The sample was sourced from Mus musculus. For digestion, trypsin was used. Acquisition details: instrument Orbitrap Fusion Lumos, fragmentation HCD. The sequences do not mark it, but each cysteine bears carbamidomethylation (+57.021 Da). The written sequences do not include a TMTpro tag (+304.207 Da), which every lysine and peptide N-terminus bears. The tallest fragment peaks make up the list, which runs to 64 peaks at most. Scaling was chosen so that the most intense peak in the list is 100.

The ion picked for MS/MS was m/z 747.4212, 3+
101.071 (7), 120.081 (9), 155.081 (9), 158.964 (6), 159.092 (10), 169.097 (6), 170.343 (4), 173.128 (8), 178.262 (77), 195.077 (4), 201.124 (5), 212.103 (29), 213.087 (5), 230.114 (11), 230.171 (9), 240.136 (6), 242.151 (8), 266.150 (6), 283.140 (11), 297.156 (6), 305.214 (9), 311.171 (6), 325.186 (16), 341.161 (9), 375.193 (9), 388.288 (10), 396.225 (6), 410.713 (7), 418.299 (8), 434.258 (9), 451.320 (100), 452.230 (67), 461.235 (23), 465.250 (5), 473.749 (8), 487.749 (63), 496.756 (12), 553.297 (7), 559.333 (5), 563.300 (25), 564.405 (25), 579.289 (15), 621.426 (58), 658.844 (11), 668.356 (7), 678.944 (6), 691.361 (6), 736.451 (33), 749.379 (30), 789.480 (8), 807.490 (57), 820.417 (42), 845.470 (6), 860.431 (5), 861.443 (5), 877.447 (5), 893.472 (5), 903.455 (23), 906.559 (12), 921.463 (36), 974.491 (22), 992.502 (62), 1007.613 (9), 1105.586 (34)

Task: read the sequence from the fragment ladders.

The precursor ion at m/z 747.4212 carries charge 3+, so its neutral mass is 2239.242 Da.

From the C-terminus, the y series, with water plus one proton (19.018) as its origin:
y1 451.320: +432.302 = K(+304.21)
y2 564.405: +113.085 = L/I
y3 621.426: +57.021 = G
y4 736.451: +115.025 = D
y5 807.490: +71.039 = A
y6 906.559: +99.069 = V
y7 1007.613: +101.054 = T
From the last y ion to the intact peptide (MH+): 1232.64 = an unresolved gap

b series, read from the N-terminus, beginning at a proton (1.007):
b1 434.258: +433.251 = E with the terminal +304.21
b2 563.300: +129.042 = E
b3 749.379: +186.079 = W
b4 820.417: +71.038 = A
b5 921.463: +101.046 = T
b6 992.502: +71.039 = A
b7 1105.586: +113.084 = L/I

From b 1105.586, y 1007.613 and the neutral mass: 128.06 = Q

The peptide that matches is EEWATAIQTVADGLK, with a calculated mass of 2239.235 Da. Telling L from I takes more than these masses.

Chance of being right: 0.99
Annotated peaks: 451.320 y_1, 564.405 y_2, 621.426 y_3, 736.451 y_4, 807.490 y_5, 906.559 y_6, 1007.613 y_7, 434.258 b_1, 563.300 b_2, 749.379 b_3, 820.417 b_4, 921.463 b_5, 992.502 b_6, 1105.586 b_7, 789.480 y_5-H2O, 559.333 y_8-H2O²⁺, 903.455 b_5-H2O, 974.491 b_6-H2O, 893.472 a_5, 173.128 int TV-CO, 201.124 int TV, 212.103 int QT-H2O, 230.114 int QT, 242.151 int IQ, 101.071 Imm-Q, 159.092 Imm-W, 305.214 cleaved tag